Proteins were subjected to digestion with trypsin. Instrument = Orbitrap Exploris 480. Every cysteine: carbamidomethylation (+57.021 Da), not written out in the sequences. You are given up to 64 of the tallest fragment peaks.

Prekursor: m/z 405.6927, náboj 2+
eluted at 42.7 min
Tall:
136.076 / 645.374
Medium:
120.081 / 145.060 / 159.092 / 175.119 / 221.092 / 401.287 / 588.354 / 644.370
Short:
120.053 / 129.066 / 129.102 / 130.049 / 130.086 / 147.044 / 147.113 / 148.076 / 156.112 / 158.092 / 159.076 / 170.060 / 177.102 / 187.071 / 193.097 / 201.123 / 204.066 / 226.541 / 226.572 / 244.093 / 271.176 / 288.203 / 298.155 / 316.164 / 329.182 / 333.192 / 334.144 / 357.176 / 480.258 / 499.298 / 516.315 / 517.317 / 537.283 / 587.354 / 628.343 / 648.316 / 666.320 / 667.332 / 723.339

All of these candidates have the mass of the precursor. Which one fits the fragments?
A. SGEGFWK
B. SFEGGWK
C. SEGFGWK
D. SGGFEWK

Candidate A. How many b and y ions does each candidate match? 7 for A, 3 for B, 4 for C and 5 for D.

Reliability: 0.99
Annotation:
- imm F, 120.081
- y1-H2O, 129.102
- y1-NH3, 130.086
- b2, 145.060
- y1, 147.113
- imm W, 159.092
- y2-NH3, 316.164
- y2, 333.192
- y3, 480.258
- y4, 537.283
- y5-H2O, 648.316
- y5, 666.320
- y6, 723.339